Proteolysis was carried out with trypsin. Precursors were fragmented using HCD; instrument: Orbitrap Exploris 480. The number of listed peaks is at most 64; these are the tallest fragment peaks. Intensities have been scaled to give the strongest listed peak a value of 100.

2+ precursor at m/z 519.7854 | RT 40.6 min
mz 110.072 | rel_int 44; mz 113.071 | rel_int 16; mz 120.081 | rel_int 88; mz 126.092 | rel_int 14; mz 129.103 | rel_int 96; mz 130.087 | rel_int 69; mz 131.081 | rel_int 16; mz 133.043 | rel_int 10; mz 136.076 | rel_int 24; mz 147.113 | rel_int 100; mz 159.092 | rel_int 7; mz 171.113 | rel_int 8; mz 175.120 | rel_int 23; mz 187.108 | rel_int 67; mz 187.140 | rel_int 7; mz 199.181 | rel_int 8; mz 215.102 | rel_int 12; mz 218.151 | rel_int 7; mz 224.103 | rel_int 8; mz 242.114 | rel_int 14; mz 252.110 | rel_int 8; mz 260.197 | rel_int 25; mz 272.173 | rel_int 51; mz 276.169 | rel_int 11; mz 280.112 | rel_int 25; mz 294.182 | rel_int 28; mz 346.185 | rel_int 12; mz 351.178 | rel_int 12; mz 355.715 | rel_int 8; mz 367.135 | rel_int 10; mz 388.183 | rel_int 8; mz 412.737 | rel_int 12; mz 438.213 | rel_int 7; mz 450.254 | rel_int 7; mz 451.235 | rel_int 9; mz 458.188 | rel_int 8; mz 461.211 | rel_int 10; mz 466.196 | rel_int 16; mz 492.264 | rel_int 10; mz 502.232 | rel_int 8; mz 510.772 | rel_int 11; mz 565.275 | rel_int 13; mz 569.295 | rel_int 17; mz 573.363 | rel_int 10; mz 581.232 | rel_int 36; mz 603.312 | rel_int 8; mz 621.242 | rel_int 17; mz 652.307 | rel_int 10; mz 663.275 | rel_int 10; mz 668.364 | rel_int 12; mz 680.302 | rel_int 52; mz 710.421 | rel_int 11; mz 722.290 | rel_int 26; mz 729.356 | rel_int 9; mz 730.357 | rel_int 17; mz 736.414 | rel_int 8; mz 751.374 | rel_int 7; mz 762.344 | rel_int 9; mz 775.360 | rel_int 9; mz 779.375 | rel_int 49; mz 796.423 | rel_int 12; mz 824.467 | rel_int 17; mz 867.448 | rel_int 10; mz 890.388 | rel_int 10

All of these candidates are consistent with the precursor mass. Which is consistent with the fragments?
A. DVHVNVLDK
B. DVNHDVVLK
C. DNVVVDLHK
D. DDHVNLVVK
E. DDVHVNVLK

Choose B, DVNHDVVLK.

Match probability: 99%
Fragment assignments: Imm-H = 110.07, y1-H2O = 129.10, y1-NH3 = 130.09, y1 = 147.11, a2 = 187.11, b2 = 215.10, internal-NH = 252.11, y2 = 260.20, y6^2+ = 355.72, internal-NHD = 367.14, y7^2+ = 412.74, b8-NH3^2+ = 438.21, internal-HDVV = 451.24, y5 = 573.36, b5 = 581.23, a6 = 652.31, b6-NH3 = 663.28, b6 = 680.30, y6 = 710.42, a7 = 751.37, b7-NH3 = 762.34, b7 = 779.38, y7 = 824.47
Probably co-isolated: NVHVATTITC[Carbamidomethyl]DNGR/3 at m/z 519.92, with y1 = 175.12, y3 = 346.19, b3 = 351.18, y4 = 461.21, y5 = 621.24, y6 = 722.29